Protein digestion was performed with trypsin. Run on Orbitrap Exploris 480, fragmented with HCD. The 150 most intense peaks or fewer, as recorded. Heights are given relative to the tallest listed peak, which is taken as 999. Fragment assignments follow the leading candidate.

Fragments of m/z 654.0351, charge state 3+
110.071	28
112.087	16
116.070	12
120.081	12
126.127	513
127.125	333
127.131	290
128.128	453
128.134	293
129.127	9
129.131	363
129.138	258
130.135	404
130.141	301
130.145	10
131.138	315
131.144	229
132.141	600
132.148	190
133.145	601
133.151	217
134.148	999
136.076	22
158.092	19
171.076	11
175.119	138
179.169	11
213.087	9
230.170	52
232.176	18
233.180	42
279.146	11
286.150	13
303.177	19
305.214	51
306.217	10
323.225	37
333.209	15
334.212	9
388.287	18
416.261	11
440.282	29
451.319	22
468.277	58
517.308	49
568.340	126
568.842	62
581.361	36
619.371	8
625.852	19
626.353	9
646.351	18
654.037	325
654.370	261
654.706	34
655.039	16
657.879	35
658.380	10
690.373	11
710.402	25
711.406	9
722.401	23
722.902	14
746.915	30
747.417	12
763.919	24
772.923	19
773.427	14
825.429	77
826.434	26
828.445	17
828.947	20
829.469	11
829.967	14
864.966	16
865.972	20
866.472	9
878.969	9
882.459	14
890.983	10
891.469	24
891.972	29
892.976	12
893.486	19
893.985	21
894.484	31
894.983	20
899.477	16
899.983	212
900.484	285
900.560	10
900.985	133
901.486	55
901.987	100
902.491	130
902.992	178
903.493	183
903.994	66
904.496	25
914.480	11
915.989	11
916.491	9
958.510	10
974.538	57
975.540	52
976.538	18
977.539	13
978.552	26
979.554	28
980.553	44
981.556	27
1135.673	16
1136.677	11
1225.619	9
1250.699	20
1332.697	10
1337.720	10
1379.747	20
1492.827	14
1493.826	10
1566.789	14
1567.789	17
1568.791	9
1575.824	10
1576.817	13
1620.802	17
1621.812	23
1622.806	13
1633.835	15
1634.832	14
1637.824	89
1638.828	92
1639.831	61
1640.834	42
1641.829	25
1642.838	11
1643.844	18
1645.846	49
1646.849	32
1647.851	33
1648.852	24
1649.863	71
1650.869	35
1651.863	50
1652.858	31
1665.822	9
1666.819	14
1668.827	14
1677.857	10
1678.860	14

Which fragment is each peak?
m/z 175.119: y1
m/z 303.177: y2
m/z 416.261: y3
m/z 517.308: y4
m/z 646.351: y5
m/z 1135.673: y7
m/z 568.340: y7^2+
m/z 1250.699: y8
m/z 625.852: y8^2+
m/z 1379.747: y9
m/z 690.373: y9^2+
m/z 1492.827: y10
m/z 746.915: y10^2+
m/z 468.277: b1
m/z 581.361: b2
m/z 710.402: b3
m/z 825.429: b4
m/z 882.459: b5
m/z 657.879: b6^2+
m/z 722.401: b7^2+
m/z 772.923: b8^2+
m/z 829.469: b9^2+
m/z 158.092: y1-17
m/z 286.150: y2-17
m/z 763.919: b8-18^2+
m/z 440.282: a1
m/z 654.037: parent^3+
m/z 980.553: parent^2+
m/z 619.371: internal GK[+304.2071]E
m/z 112.087: imm(R-17)
m/z 136.076: imm(Y)
m/z 305.214: whole tag
m/z 126.127: reporter
m/z 127.125: reporter
m/z 127.131: reporter
m/z 128.128: reporter
m/z 128.134: reporter
m/z 129.127: reporter
m/z 129.131: reporter
m/z 129.138: reporter
m/z 130.135: reporter
m/z 130.141: reporter
m/z 130.145: reporter
m/z 131.138: reporter
m/z 131.144: reporter
m/z 132.141: reporter
m/z 132.148: reporter
m/z 133.145: reporter
m/z 133.151: reporter
m/z 134.148: reporter
m/z 306.217: whole tag M+1
m/z 568.842: y7^2+ M+1
m/z 626.353: y8^2+ M+1
m/z 654.370: parent^3+ M+1
m/z 654.706: parent^3+ M+2
m/z 655.039: parent^3+ M+3
m/z 658.380: b6^2+ M+1
m/z 711.406: b3 M+1
m/z 722.902: b7^2+ M+1
m/z 747.417: y10^2+ M+1
m/z 773.427: b8^2+ M+1
m/z 826.434: b4 M+1
m/z 829.967: b9^2+ M+1
m/z 1136.677: y7 M+1
m/z 1493.826: y10 M+1

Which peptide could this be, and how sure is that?
[+304.2071]-YLEN[+0.9840]GK[+304.2071]ETLQR (confidence 0.99)

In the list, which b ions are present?
b1, b2, b3, b4, b5, b6, b7, b8 and b9.

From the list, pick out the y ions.
y1, y2, y3, y4, y5, y7, y8, y9 and y10.

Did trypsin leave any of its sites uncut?
Uncut after K6; total 1.